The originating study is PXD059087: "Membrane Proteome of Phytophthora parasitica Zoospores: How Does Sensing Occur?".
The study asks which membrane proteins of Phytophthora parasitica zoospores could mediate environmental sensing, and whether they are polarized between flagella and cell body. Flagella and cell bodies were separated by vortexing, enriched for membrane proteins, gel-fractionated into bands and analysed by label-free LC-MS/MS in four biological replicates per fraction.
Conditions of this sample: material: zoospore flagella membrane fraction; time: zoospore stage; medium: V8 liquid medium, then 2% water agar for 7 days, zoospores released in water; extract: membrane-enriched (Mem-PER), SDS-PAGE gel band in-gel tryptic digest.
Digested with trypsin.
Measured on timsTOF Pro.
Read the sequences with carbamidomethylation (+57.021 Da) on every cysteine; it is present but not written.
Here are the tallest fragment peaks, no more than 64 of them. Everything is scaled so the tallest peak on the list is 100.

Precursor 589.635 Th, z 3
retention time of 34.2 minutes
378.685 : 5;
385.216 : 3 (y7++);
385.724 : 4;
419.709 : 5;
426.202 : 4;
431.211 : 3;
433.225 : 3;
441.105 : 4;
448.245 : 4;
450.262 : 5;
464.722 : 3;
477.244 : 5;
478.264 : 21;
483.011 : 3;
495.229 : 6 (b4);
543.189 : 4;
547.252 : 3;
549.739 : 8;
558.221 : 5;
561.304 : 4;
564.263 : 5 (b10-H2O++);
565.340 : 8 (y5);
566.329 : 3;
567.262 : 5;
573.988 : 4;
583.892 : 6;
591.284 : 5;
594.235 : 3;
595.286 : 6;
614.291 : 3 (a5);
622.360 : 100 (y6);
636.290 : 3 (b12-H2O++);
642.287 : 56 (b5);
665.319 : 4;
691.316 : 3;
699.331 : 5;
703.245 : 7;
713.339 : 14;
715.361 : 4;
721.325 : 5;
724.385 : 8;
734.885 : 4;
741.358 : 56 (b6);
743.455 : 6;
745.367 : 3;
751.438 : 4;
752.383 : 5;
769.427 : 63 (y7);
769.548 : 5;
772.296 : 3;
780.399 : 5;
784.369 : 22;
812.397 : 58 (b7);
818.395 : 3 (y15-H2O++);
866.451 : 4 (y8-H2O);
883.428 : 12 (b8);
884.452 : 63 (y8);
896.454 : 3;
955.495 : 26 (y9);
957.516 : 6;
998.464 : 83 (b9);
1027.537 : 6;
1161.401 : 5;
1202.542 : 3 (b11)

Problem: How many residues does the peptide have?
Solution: The peptide has 16 residues.

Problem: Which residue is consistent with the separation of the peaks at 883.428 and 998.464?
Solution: That is a gap of 115.036, so it matches aspartate (D) (residue mass 115.027).

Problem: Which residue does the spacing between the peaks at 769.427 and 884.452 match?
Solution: Taking the difference yields 115.025, in agreement with aspartate (D), residue mass 115.027.

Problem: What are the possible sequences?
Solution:
* LDHEFVAADFGSAIFK 0.99

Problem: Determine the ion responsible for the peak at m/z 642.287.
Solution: The peak at m/z 642.287 is b5: the first 5 residues (LDHEF), charge 1+.

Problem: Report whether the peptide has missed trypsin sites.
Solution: Missed cleavages: none.

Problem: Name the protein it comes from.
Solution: Glutathione S-transferase T1 (AM587_10017559, A0A0W8D6I5), residues 26 to 41; the same sequence is also encoded elsewhere (other genes: 4).